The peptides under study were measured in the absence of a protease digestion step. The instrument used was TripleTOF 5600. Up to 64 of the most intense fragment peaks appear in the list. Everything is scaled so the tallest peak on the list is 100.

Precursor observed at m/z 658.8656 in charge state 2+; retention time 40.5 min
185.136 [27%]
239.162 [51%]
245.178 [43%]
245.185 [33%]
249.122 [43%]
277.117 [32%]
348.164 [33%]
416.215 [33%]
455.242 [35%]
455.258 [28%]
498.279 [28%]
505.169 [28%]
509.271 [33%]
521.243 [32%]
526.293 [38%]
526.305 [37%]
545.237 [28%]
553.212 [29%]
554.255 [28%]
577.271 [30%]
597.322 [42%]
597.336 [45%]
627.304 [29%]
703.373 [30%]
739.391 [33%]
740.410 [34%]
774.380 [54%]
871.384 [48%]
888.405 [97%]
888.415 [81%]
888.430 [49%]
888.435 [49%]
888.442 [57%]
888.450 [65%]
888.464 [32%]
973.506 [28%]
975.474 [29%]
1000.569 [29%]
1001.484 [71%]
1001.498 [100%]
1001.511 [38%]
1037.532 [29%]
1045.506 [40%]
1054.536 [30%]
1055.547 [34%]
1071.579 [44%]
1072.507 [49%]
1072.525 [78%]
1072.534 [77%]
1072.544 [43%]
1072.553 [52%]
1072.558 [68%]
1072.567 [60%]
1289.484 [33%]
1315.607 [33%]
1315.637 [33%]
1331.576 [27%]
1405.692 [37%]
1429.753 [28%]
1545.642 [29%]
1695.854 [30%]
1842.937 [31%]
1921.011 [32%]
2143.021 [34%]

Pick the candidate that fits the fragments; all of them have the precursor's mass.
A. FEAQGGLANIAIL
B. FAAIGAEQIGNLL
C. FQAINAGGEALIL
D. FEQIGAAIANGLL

Final answer: A, FEAQGGLANIAIL. b and y ions matched to peaks: 7 for A, 2 for B, 3 for C and 3 for D.

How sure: 99%
Peak annotations:
m/z 245.185: y(2)
m/z 277.117: b(2)
m/z 348.164: b(3)
m/z 774.380: b(8)
m/z 888.415: b(9)
m/z 1001.511: b(10)
m/z 1072.544: b(11)
m/z 871.384: b(9)-NH3
m/z 1054.536: b(11)-H2O
m/z 1055.547: b(11)-NH3
m/z 249.122: a(2)
m/z 973.506: a(10)